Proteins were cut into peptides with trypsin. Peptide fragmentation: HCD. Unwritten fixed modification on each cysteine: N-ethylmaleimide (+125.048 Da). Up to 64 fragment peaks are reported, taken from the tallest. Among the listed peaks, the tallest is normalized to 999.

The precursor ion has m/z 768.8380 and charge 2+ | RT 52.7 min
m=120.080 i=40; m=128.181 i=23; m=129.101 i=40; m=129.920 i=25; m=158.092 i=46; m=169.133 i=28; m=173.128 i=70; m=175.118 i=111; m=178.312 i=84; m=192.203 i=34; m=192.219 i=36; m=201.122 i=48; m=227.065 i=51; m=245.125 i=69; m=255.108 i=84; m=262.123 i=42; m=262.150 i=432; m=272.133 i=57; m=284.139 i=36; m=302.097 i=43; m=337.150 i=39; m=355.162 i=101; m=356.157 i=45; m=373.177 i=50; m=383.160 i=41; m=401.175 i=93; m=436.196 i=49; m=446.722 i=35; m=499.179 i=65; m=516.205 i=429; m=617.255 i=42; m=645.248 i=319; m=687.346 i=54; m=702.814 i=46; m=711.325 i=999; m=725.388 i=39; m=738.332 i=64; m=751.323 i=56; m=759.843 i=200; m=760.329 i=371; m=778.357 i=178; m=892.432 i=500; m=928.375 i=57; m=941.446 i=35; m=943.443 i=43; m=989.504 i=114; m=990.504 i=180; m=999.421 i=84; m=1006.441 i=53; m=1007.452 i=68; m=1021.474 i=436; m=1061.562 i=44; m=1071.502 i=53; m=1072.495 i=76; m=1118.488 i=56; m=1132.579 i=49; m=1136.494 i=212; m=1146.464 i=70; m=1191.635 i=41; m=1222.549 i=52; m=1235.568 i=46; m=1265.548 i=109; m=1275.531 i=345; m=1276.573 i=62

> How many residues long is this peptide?
12 amino acid residues.

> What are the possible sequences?
DREDEPWAFESR
Conf.: almost certain

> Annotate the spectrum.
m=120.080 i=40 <imm. F>; m=128.181 i=23 <?>; m=129.101 i=40 <?>; m=129.920 i=25 <?>; m=158.092 i=46 <y1-NH3>; m=169.133 i=28 <?>; m=173.128 i=70 <?>; m=175.118 i=111 <y1>; m=178.312 i=84 <?>; m=192.203 i=34 <?>; m=192.219 i=36 <?>; m=201.122 i=48 <?>; m=227.065 i=51 <?>; m=245.125 i=69 <y2-NH3>; m=255.108 i=84 <b2-NH3>; m=262.123 i=42 <?>; m=262.150 i=432 <y2>; m=272.133 i=57 <b2>; m=284.139 i=36 <internal-PW>; m=302.097 i=43 <?>; m=337.150 i=39 <?>; m=355.162 i=101 <?>; m=356.157 i=45 <?>; m=373.177 i=50 <a3>; m=383.160 i=41 <b3-H2O>; m=401.175 i=93 <b3>; m=436.196 i=49 <?>; m=446.722 i=35 <y7²⁺>; m=499.179 i=65 <b4-NH3>; m=516.205 i=429 <b4>; m=617.255 i=42 <a5>; m=645.248 i=319 <b5>; m=687.346 i=54 <?>; m=702.814 i=46 <y11-NH3²⁺>; m=711.325 i=999 <y11²⁺>; m=725.388 i=39 <?>; m=738.332 i=64 <?>; m=751.323 i=56 <?>; m=759.843 i=200 <precursor-H2O²⁺>; m=760.329 i=371 <precursor-NH3²⁺>; m=778.357 i=178 <y6-NH3>; m=892.432 i=500 <y7>; m=928.375 i=57 <b7>; m=941.446 i=35 <?>; m=943.443 i=43 <?>; m=989.504 i=114 <?>; m=990.504 i=180 <?>; m=999.421 i=84 <b8>; m=1006.441 i=53 <?>; m=1007.452 i=68 <?>; m=1021.474 i=436 <y8>; m=1061.562 i=44 <?>; m=1071.502 i=53 <?>; m=1072.495 i=76 <?>; m=1118.488 i=56 <y9-H2O>; m=1132.579 i=49 <?>; m=1136.494 i=212 <y9>; m=1146.464 i=70 <b9>; m=1191.635 i=41 <?>; m=1222.549 i=52 <?>; m=1235.568 i=46 <?>; m=1265.548 i=109 <y10>; m=1275.531 i=345 <b10>; m=1276.573 i=62 <?>

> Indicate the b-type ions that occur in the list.
b2, b3, b4, b5, b7, b8, b9 and b10.

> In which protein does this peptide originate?
RHTO0S05e10352g1_1 (RHTO0S_05e10352g, A0A061B072, Rhodotorula toruloides), residues 57 to 68; number of other genes with the same peptide: 1.

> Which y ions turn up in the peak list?
y1, y2, y7, y8, y9, y10 and y11.